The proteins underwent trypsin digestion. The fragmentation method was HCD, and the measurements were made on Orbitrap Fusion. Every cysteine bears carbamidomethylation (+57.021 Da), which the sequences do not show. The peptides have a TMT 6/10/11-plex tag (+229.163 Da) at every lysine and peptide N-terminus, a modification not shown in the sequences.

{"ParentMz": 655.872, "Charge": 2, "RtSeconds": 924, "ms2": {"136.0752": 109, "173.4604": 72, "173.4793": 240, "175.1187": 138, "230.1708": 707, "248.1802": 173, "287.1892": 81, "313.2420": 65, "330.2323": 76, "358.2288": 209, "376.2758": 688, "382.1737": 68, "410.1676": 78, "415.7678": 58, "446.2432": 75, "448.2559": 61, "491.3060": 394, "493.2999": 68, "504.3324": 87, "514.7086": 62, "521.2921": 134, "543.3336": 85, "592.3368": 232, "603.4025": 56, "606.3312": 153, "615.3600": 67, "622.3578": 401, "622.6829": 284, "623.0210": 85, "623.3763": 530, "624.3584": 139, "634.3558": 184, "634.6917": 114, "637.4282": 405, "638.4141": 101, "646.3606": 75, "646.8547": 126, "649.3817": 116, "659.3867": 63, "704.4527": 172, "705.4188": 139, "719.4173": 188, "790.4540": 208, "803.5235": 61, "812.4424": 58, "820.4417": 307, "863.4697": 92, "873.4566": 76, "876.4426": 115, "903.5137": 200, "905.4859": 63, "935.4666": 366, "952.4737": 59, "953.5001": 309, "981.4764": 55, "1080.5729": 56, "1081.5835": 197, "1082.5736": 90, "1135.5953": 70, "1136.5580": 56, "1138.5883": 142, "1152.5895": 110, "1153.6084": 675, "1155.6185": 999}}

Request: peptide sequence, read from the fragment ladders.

Precursor m/z = 655.872, charge = 2+, neutral mass = 1309.729 Da.

y fragments, read from the C-terminus, starting with one water and one proton (19.018):
y1 376.2758: +357.2580 = K(+229.16)
y2 491.3060: +115.0302 = D
y3 606.3312: +115.0252 = D
y4 719.4173: +113.0861 = L/I
y5 790.4540: +71.0367 = A
The whole peptide (MH+) lies 520.28 above the last y ion, matching a gap that may be Q + Y, after taking off the terminal +229.16 (this step gives no order)

b ions: N-terminus first, starting mass one proton (1.007):
b1 287.1892: +286.1819 = G with the terminal +229.16
b2 358.2288: +71.0396 = A
b3 521.2921: +163.0633 = Y
b4 592.3368: +71.0447 = A
b5 705.4188: +113.0820 = L/I
b6 820.4417: +115.0229 = D
b7 935.4666: +115.0249 = D
The gap from the last b ion to the whole peptide (MH+, less water) is 357.26, which corresponds to K(+229.16)

It matches GAYAIDDK, which is 1309.728 Da by calculation. Caveat: nothing in these steps tells L from I.

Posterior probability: 99%
Explained peaks: {"y1": 376.2758, "y2": 491.3060, "y3": 606.3312, "y4": 719.4173, "y5": 790.4540, "b1": 287.1892, "b2": 358.2288, "b3": 521.2921, "b4": 592.3368, "b5": 705.4188, "b6": 820.4417, "b7": 935.4666, "a2": 330.2323, "a3": 493.2999, "immonium Y": 136.0752, "cleaved tag": 230.1708}